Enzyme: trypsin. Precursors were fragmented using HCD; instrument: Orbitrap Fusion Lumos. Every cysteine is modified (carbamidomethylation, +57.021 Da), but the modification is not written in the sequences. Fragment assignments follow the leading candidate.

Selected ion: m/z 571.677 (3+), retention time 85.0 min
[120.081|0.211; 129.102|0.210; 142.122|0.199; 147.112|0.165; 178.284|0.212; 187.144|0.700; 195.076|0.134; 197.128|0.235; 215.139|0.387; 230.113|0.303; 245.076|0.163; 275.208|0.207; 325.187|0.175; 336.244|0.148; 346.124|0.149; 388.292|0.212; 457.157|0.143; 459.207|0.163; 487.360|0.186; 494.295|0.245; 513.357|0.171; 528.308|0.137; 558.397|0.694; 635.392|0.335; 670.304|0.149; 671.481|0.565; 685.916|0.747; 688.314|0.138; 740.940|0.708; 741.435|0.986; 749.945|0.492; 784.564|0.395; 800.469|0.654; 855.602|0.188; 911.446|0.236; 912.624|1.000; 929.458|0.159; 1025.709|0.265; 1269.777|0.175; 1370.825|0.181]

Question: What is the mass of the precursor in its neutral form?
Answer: The calculation (m/z − 1.00728) × 3 returns 1712.009 Da.

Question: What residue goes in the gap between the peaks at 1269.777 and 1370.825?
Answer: The match is threonine (T): gap 101.048, residue mass 101.048.

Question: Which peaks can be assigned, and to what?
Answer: 129.102 is y(1)-H2O, 147.112 is y(1), 187.144 is a(2), 197.128 is b(2)-H2O, 215.139 is b(2), 230.113 is int TQ, 245.076 is int DE, 275.208 is y(2), 325.187 is b(3)-H2O, 336.244 is y(6)++, 346.124 is int TDE, 388.292 is y(3), 459.207 is int TDEL, 487.360 is y(4), 513.357 is y(10)++, 558.397 is y(5), 635.392 is y(12)++, 670.304 is b(6)-H2O, 671.481 is y(6), 685.916 is y(13)++, 688.314 is b(6), 740.940 is y(14)-H2O++, 741.435 is y(14)-NH3++, 749.945 is y(14)++, 784.564 is y(7), 800.469 is y(15)++, 855.602 is y(8), 911.446 is b(9)-H2O, 912.624 is y(9), 929.458 is b(9), 1025.709 is y(10), 1269.777 is y(12), 1370.825 is y(13)

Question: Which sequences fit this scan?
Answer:
- LTQTDELGALLAVLKK	0.99

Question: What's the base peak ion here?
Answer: Ion: y(9). m/z: 912.624. Corresponds to the last 9 residues (GALLAVLKK), charge 1+.

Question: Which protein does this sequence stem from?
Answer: HEAT repeat-containing protein 6 (HEATR6, Q6AI08), residues 253 to 268.

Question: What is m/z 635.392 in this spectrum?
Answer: It is y(12)++ at m/z 635.392: the last 12 residues (DELGALLAVLKK), charge 2+.

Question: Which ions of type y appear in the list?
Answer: y1, y2, y3, y4, y5, y6, y7, y8, y9, y10, y12, y13, y14 and y15.